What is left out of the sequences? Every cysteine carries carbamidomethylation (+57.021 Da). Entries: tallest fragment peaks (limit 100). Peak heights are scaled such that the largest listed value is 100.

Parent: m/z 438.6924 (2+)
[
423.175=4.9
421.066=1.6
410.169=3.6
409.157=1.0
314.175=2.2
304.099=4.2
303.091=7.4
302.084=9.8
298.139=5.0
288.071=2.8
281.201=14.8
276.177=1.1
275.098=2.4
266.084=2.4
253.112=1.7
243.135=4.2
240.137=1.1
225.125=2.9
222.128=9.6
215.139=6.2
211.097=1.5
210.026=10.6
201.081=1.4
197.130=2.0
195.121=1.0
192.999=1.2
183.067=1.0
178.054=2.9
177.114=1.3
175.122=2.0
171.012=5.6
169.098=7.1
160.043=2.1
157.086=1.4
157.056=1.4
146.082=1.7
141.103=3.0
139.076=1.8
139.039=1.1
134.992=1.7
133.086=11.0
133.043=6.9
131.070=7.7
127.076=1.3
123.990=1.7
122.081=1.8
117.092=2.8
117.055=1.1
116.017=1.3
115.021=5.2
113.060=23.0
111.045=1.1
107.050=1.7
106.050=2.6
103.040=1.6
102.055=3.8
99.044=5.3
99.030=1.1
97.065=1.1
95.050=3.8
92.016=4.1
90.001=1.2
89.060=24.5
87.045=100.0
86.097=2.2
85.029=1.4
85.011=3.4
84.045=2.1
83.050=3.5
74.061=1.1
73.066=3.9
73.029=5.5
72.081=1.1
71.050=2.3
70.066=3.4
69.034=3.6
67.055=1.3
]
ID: none found

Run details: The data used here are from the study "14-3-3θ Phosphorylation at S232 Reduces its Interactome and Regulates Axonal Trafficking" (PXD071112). Species: Mus musculus. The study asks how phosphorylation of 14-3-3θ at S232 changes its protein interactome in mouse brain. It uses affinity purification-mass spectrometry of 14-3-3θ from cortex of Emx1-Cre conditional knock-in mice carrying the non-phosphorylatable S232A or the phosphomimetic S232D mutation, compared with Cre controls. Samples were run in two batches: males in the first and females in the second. The sample: material: cerebral cortex; genotype: Cre control; sex: female; time: 3 months of age; extract: anti-14-3-3θ immunoprecipitation. The proteins underwent trypsin digestion. Data were collected with HCD fragmentation on LTQ Orbitrap Velos.